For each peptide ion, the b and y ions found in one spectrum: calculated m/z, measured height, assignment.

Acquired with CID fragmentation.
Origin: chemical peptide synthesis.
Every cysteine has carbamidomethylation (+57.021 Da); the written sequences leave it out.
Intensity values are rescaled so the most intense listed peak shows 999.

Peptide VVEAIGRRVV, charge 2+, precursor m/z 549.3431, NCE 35
199.144 30 b2+
328.187 30 b3+
373.256 30 y3+
385.753 200 y7++
399.224 30 b4+
441.269 160 b8++
450.275 170 y8++
490.804 100 b9++
499.809 999 y9++
512.308 40 b5+
529.357 20 y4+
569.329 90 b6+
586.378 20 y5+
725.430 20 b7+

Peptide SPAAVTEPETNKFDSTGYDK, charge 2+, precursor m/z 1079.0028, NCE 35
327.166 30 b4+
425.203 20 y3+
426.235 90 b5+
482.225 50 y4+
527.282 30 b6+
583.272 20 y5+
638.296 130 y11++
656.325 110 b7+
670.304 200 y6+
751.344 60 y13++
785.331 50 y7+
866.389 70 y15++
866.905 20 b17++
882.420 20 b9+
915.923 40 y16++
932.400 90 y8+
948.437 30 b18++
951.442 170 y17++
983.468 10 b10+
986.960 110 y18++
1005.950 80 b19++
1035.487 70 y19++
1060.495 180 y9+
1174.537 40 y10+
1225.606 20 b12+
1275.585 70 y11+
1372.674 40 b13+
1404.628 20 y12+
1487.701 200 b14+
1501.681 999 y13+
1574.733 20 b15+
1630.723 110 y14+
1675.781 30 b16+
1731.771 220 y15+
1732.802 140 b17+
1830.839 40 y16+
1895.866 10 b18+

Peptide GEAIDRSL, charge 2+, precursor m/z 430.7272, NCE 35
132.102 40 y1+
187.071 519 b2+
219.134 90 y2+
258.108 440 b3+
337.695 230 y6++
365.180 40 b7++
371.193 350 b4+
375.235 90 y3+
402.217 20 y7++
486.219 40 b5+
490.262 999 y4+
603.346 589 y5+
642.321 130 b6+
674.383 959 y6+
729.353 150 b7+

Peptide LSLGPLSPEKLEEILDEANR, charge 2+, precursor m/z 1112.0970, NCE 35
360.199 60 y3+
468.282 30 b5+
489.242 350 y4+
581.366 30 b6+
604.269 110 y5+
632.861 30 b12++
665.354 20 y11++
668.398 30 b7+
717.353 130 y6+
778.402 80 y13++
821.918 50 y14++
830.437 190 y7+
878.460 20 y15++
894.493 30 b9+
926.986 180 y16++
955.497 519 y17++
959.479 190 y8+
1012.039 390 y18++
1022.588 20 b10+
1025.041 10 b19++
1055.555 180 y19++
1088.522 220 y9+
1135.672 50 b11+
1201.606 280 y10+
1264.715 90 b12+
1329.701 210 y11+
1393.757 80 b13+
1458.743 50 y12+
1506.841 50 b14+
1555.796 999 y13+
1619.925 40 b15+
1642.828 240 y14+
1734.952 180 b16+
1755.912 20 y15+
1852.965 40 y16+
1863.995 30 b17+
1909.987 20 y17+

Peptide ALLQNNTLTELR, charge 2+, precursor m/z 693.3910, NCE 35
288.203 150 y2+
298.213 60 b3+
417.246 170 y3+
426.271 60 b4+
518.293 400 y4+
540.314 50 b5+
544.788 240 y9++
601.330 999 y10++
631.377 190 y5+
654.357 60 b6+
657.872 30 y11++
732.425 210 y6+
755.405 40 b7+
846.468 220 y7+
868.489 70 b8+
960.511 539 y8+
969.536 40 b9+
1088.569 280 y9+
1098.579 50 b10+
1201.654 60 y10+
1211.663 60 b11+

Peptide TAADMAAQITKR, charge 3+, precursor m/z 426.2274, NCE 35
173.092 70 b2+
359.156 10 b4+
394.243 20 y7++
459.763 40 y8++
517.346 120 y4+
552.795 999 y10++
588.314 50 y11++

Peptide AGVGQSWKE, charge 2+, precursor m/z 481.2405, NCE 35
148.060 170 y1+
228.134 180 b3+
275.137 10 y4++
276.155 390 y2+
285.156 140 b4+
339.166 30 y5++
367.677 70 y6++
407.714 80 b8++
413.214 420 b5+
417.211 689 y7++
445.722 240 y8++
462.235 340 y3+
500.246 110 b6+
549.267 559 y4+
677.325 210 y5+
686.326 330 b7+
734.347 999 y6+
814.421 609 b8+
833.415 110 y7+
890.437 40 y8+

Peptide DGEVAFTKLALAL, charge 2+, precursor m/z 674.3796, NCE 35
203.139 40 y2+
302.098 50 b3+
316.223 40 y3+
387.260 10 y4+
401.167 60 b4+
472.204 110 b5+
500.344 20 y5+
516.772 70 b10++
573.314 260 b11++
608.832 999 b12++
619.272 110 b6+
628.439 70 y6+
720.320 50 b7+
729.487 100 y7+
848.415 30 b8+
876.555 200 y8+
947.592 150 y9+
961.499 50 b9+
1032.536 220 b10+
1046.661 40 y10+
1145.620 250 b11+
1216.657 30 b12+

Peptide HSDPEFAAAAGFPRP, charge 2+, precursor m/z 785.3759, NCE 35
225.098 30 b2+
272.172 10 y2+
340.125 250 b3+
369.224 60 y3+
516.293 50 y4+
566.221 50 b5+
567.291 20 y11++
573.314 130 y5+
615.817 30 y12++
644.352 140 y6+
649.794 30 b13++
713.289 180 b6+
715.389 140 y7+
716.846 50 y14++
727.844 320 b14++
855.363 70 b8+
857.463 150 y9+
926.400 60 b9+
997.437 80 b10+
1004.531 110 y10+
1054.459 40 b11+
1133.574 40 y11+
1201.527 80 b12+
1230.627 999 y12+
1345.654 280 y13+
1432.686 110 y14+

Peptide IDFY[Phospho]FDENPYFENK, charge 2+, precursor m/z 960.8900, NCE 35
376.187 30 b3+
390.198 60 y3+
456.217 50 y7++
520.738 20 y8++
537.267 180 y4+
578.251 20 y9++
619.216 210 b4+
700.330 40 y5+
766.285 130 b5+
797.383 999 y6+
846.835 380 y12++
881.312 170 b6+
904.348 160 y13++
911.426 500 y7+
1010.354 160 b7+
1040.468 210 y8+
1124.397 460 b8+
1155.495 250 y9+
1221.450 70 b9+
1302.564 340 y10+
1384.513 120 b10+
1531.582 110 b11+
1545.593 70 y11+
1660.624 130 b12+
1692.662 20 y12+
1774.667 30 b13+